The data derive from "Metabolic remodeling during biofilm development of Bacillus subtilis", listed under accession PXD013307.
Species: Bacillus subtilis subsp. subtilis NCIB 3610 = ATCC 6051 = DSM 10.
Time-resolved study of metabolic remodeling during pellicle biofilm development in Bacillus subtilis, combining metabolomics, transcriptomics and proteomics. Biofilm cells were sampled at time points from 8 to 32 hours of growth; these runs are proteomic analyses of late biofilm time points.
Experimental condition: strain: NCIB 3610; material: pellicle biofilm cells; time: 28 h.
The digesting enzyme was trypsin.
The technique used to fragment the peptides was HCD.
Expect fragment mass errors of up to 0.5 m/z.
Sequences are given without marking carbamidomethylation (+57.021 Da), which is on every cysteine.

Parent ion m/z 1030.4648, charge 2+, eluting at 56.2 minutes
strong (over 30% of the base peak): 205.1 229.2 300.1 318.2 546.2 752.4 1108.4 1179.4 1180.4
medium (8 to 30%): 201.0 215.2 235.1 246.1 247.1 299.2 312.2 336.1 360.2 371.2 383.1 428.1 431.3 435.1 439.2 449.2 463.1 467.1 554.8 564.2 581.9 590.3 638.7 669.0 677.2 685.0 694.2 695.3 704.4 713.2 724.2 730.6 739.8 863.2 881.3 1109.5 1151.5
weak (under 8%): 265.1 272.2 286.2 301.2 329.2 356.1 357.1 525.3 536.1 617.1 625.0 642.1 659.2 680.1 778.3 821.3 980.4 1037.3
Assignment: ANSGHPGMPMGAAPMAYTLW - very strong, 98%
Modified residues: none; Mass error: +1.8 ppm; Cleavages seen: 11 of 19; From protein: Transketolase (tkt, P45694); Position in protein: 23-42; Cleavage: one end was not made by the enzyme; Order not fixed by the main ion series: A1-H5, G7-M8, P9-M10, A16-T18
Peak assignments:
y1+: 205.1
y2-H2O+: 300.1
b4-H2O+: 312.2
y2+: 318.2
a5+: 439.2
b5-H2O+: 449.2
b5+: 467.1
a6+: 536.1
b6-H2O+: 546.2
b12++: 554.8
b6+: 564.2
b13++: 590.3
b14++: 638.7
b15++: 704.4
a8+: 724.2
b8+: 752.4
a9+: 821.3
y7+: 881.3
b10+: 980.4
b11+: 1037.3
b12+: 1108.4
b12+ 13C: 1109.5
b13+: 1179.4
b13+ 13C: 1180.4